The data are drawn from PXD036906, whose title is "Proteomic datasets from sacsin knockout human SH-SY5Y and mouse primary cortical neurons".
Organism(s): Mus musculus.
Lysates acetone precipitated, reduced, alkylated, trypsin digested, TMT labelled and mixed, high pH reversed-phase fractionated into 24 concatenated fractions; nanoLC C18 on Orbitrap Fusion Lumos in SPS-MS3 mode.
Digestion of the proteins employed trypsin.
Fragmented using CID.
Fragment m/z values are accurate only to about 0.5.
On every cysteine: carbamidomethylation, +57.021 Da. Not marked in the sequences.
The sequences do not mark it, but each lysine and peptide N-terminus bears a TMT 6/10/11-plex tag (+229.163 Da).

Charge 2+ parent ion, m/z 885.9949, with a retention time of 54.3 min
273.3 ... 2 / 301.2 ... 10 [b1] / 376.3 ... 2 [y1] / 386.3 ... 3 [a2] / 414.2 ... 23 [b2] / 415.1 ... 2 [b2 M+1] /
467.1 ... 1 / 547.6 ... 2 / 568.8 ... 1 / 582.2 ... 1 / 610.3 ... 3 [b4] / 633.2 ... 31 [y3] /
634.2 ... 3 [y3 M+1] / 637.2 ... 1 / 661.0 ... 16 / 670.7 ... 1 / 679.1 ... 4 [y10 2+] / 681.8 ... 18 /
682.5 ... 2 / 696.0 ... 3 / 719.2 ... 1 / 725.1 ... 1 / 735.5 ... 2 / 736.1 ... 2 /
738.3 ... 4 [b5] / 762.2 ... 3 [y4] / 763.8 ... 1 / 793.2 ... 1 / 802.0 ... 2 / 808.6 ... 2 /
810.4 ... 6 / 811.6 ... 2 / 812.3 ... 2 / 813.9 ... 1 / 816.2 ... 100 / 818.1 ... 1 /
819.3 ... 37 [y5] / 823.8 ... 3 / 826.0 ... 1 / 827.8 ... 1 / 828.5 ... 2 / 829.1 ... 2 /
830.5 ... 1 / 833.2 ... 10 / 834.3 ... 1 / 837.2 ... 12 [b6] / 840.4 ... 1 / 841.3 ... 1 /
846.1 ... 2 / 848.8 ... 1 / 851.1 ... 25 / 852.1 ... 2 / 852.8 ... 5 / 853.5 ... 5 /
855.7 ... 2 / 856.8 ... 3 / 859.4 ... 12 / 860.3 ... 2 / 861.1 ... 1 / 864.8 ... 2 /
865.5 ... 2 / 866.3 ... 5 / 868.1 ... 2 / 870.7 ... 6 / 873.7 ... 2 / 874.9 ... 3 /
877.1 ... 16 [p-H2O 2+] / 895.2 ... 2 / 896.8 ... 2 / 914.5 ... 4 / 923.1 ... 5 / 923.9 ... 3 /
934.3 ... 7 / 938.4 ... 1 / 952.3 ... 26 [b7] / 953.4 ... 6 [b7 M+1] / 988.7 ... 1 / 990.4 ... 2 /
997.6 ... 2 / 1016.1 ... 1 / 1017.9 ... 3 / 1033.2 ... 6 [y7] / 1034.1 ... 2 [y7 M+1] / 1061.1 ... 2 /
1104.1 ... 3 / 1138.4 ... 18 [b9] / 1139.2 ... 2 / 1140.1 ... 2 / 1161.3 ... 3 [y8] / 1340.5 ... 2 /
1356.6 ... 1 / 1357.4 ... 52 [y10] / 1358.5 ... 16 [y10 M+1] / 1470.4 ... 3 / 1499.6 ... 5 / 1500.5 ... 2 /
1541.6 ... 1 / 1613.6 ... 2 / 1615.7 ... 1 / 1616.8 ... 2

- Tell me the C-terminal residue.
  Lysine, written K.

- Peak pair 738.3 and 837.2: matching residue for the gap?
  The step is 98.9; valine (V) has residue mass 99.1 and matches it.

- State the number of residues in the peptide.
  It has 12 residues.

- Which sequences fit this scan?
  AIPVQVDGEPCK
Estimated confidence: 0.99

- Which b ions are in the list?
  b1, b2, b4, b5, b6, b7 and b9.

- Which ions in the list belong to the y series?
  y1, y3, y4, y5, y7, y8 and y10.

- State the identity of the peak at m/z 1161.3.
  m/z 1161.3 = y8; the last 8 residues (QVDGEPCK), charge 1+.